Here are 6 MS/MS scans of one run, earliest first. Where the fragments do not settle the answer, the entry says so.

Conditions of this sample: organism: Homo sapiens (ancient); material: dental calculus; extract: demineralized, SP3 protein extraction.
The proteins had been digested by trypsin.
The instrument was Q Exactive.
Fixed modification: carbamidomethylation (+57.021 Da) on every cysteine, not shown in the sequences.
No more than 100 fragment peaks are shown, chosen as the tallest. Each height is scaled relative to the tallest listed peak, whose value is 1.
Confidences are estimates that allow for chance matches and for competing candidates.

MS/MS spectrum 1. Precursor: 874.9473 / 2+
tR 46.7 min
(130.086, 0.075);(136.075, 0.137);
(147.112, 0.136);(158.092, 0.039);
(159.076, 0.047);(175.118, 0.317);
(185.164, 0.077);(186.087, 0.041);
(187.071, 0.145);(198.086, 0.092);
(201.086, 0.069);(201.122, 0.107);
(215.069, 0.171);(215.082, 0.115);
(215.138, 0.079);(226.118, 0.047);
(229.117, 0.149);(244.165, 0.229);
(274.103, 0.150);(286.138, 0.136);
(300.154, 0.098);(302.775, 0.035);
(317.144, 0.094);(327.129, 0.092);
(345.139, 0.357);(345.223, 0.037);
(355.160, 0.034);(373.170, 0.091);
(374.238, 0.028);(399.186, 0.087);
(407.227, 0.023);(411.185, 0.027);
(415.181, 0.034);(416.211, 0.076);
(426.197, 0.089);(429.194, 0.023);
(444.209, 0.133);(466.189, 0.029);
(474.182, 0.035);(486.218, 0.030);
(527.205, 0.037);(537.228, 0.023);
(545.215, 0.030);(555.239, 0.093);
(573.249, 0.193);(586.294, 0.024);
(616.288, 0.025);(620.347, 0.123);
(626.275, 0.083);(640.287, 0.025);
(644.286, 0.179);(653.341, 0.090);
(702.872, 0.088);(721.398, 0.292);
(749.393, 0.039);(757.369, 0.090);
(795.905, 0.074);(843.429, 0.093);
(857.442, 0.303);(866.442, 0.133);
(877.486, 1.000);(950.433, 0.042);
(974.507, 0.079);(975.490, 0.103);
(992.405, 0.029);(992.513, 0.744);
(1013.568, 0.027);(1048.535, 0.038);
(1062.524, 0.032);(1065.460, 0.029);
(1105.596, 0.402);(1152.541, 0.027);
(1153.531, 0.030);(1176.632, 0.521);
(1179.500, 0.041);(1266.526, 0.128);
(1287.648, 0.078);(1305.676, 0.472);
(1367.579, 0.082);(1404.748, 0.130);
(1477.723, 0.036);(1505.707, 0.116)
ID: no reliable match

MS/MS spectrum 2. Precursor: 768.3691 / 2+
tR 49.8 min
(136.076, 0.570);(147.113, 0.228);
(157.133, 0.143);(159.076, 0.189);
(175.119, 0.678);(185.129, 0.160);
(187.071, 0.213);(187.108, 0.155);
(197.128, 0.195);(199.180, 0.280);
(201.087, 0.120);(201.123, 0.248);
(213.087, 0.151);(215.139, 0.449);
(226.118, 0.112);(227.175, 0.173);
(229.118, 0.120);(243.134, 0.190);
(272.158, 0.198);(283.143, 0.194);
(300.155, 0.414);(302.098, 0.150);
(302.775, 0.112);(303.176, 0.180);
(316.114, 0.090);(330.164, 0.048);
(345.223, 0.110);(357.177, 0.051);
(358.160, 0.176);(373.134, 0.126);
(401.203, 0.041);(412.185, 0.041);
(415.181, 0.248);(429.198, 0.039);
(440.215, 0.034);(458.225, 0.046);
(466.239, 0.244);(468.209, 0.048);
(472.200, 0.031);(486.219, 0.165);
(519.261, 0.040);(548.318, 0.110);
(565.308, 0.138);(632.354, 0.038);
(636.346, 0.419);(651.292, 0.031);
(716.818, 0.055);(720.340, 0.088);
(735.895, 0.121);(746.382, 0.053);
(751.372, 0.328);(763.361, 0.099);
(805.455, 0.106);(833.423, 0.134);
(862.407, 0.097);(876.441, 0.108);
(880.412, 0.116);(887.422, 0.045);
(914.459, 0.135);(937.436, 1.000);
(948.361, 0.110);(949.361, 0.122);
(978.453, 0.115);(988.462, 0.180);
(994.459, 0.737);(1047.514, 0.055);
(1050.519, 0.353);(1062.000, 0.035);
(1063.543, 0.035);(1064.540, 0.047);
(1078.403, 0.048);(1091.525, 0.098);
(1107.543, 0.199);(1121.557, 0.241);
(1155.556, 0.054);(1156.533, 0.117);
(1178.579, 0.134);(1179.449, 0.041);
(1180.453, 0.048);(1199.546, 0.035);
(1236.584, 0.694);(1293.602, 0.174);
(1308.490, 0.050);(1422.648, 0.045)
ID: IEQN(deam)LDDAAVYAGR, tentative, 60% / IEQ(deam)NLDDAAVYAGR, speculative, 35%
These differ only in where the modification sits.
Peak identities for the first candidate: {"175.119": "y1", "303.176": "y3", "466.239": "y4", "565.308": "y5", "636.346": "y6", "937.436": "y9", "1050.519": "y10", "1293.602": "y12", "1422.648": "y13", "243.134": "b2", "486.219": "b4", "468.209": "b4-H2O", "215.139": "a2", "458.225": "a4", "302.098": "internal-DDA", "357.177": "internal-QN(deam)L", "373.134": "internal-EQN(deam)", "415.181": "internal-LDDA", "472.200": "internal-QN(deam)LD", "136.076": "imm Y"}

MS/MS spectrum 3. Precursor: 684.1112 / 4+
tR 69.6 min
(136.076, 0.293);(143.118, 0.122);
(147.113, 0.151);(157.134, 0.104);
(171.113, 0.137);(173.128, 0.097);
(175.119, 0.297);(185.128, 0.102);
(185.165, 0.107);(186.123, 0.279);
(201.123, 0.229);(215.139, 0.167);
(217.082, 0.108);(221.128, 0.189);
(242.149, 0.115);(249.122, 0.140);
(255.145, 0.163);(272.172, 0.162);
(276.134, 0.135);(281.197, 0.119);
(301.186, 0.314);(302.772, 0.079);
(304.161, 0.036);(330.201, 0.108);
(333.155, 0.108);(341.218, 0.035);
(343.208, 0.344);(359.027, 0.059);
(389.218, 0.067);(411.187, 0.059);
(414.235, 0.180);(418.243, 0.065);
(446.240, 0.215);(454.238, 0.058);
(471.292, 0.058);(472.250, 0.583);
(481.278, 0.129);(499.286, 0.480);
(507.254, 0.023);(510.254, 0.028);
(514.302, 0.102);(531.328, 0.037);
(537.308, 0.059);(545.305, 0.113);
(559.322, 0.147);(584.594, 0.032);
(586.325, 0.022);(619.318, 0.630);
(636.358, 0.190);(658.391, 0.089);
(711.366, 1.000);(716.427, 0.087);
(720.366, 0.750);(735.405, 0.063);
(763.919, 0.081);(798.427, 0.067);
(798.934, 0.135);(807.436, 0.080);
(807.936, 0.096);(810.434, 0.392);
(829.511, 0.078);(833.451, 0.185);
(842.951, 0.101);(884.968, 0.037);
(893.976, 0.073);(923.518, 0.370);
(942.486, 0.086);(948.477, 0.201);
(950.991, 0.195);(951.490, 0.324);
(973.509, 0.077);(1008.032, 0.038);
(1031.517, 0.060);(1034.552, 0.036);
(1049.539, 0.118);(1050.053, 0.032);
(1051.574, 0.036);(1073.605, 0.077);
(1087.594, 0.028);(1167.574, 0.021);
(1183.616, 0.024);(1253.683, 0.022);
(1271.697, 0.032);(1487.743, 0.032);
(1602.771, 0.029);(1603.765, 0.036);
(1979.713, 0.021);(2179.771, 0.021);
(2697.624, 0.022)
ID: GKLDGYALRVPVPTGSATDLTFEAPR via the M+2 peak, good, 90%
Matched intensity: 35%
Peak identities: {"175.119": "y1", "272.172": "y2", "343.208": "y3", "472.250": "y4", "619.318": "y5", "720.366": "y6", "833.451": "y7", "948.477": "y8", "186.123": "b2", "414.235": "b4", "1073.605": "b10", "537.308": "b10++", "255.145": "y2-NH3", "454.238": "y4-H2O", "1031.517": "y9-H2O", "281.197": "b3-H2O", "136.076": "imm Y"}

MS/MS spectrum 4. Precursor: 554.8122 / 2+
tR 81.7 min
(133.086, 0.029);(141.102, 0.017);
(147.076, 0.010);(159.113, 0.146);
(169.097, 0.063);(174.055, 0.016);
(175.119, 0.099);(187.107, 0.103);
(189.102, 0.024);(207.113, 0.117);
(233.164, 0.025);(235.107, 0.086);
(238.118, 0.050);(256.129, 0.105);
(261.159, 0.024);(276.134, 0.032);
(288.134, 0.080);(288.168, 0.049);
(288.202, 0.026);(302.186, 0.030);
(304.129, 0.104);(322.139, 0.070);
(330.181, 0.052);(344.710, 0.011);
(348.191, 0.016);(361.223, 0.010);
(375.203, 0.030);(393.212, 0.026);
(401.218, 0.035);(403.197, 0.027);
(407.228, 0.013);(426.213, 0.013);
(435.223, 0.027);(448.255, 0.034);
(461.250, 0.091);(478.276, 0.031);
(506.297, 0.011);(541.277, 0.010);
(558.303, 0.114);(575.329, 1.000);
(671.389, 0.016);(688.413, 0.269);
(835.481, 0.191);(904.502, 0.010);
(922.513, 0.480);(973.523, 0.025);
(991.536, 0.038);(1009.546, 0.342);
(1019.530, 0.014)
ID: VSSFLPW(kyn)IR, good, 90%
Matched intensity: 91%
Peak identities: {"175.119": "y1", "288.202": "y2", "478.276": "y3", "575.329": "y4", "288.168": "y4++", "688.413": "y5", "344.710": "y5++", "835.481": "y6", "922.513": "y7", "1009.546": "y8", "187.107": "b2", "461.250": "y3-NH3", "558.303": "y4-NH3", "671.389": "y5-NH3", "904.502": "y7-H2O", "991.536": "y8-H2O", "169.097": "b2-H2O", "256.129": "b3-H2O", "403.197": "b4-H2O", "159.113": "a2", "207.113": "internal-SF-CO", "233.164": "internal-FL-CO", "235.107": "internal-SF", "261.159": "internal-FL", "288.134": "internal-PW(kyn)", "304.129": "internal-SSF-H2O", "322.139": "internal-SSF", "330.181": "internal-SFL-H2O", "348.191": "internal-SFL", "401.218": "internal-LPW(kyn)", "435.223": "internal-SSFL"}

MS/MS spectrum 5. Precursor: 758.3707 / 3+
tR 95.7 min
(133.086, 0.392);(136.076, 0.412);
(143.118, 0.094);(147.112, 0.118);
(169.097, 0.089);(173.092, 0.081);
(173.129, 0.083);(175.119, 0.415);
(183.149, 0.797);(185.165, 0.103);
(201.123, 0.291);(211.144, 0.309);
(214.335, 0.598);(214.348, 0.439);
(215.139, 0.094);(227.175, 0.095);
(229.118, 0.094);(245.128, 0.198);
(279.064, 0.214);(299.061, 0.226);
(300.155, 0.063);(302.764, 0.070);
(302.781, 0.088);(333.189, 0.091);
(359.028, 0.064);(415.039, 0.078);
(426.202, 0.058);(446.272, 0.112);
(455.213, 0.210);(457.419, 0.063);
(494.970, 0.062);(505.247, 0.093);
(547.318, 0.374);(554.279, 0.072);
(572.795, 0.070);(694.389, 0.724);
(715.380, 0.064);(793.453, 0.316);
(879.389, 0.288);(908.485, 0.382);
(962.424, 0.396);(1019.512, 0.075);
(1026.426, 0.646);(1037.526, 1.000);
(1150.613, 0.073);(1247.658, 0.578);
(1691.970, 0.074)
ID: DM(diox)DKPFLM(ox)PIEDVFTITGR, good, 85% / something else, speculative, 15%
Matched intensity: 66%
Peak identities: {"175.119": "y1", "333.189": "y3", "446.272": "y4", "547.318": "y5", "694.389": "y6", "793.453": "y7", "908.485": "y8", "1037.526": "y9", "1150.613": "y10", "1247.658": "y11", "279.064": "b2", "879.389": "b7", "1026.426": "b8", "1019.512": "y9-H2O", "962.424": "b8-CH4SO", "183.149": "internal-PI-CO", "211.144": "internal-PI", "215.139": "internal-TI", "245.128": "internal-PF", "455.213": "internal-PIED", "505.247": "internal-PFLM(ox)", "554.279": "internal-PIEDV", "715.380": "internal-PFLM(ox)PI"}

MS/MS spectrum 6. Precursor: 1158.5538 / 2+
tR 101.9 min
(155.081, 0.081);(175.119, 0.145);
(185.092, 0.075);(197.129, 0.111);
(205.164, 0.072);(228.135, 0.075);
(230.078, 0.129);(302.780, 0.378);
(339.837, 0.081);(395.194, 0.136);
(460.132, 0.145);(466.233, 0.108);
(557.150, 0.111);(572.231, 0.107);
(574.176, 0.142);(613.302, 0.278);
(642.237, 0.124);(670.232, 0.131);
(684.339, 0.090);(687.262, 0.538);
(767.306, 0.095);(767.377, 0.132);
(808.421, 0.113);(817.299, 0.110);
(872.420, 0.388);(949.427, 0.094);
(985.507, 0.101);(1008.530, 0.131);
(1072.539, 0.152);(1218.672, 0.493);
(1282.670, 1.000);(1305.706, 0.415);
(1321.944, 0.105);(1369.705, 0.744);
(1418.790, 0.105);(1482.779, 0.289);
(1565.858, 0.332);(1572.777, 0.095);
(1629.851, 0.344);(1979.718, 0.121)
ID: NDN(deam)DNIFLSPLSISTAFAM(ox)TK, good, 95%
Matched intensity: 79%
Peak identities: {"395.194": "y3", "466.233": "y4", "613.302": "y5", "684.339": "y6", "872.420": "y8", "985.507": "y9", "1072.539": "y10", "1282.670": "y12", "1369.705": "y13", "1482.779": "y14", "1629.851": "y15", "230.078": "b2", "460.132": "b4", "574.176": "b5", "687.262": "b6", "767.377": "y7-H2O", "808.421": "y8-CH4SO", "1218.672": "y12-CH4SO", "1305.706": "y13-CH4SO", "1418.790": "y14-CH4SO", "1565.858": "y15-CH4SO", "557.150": "b5-NH3", "670.232": "b6-NH3", "817.299": "b7-NH3", "185.092": "internal-SP", "228.135": "internal-NI"}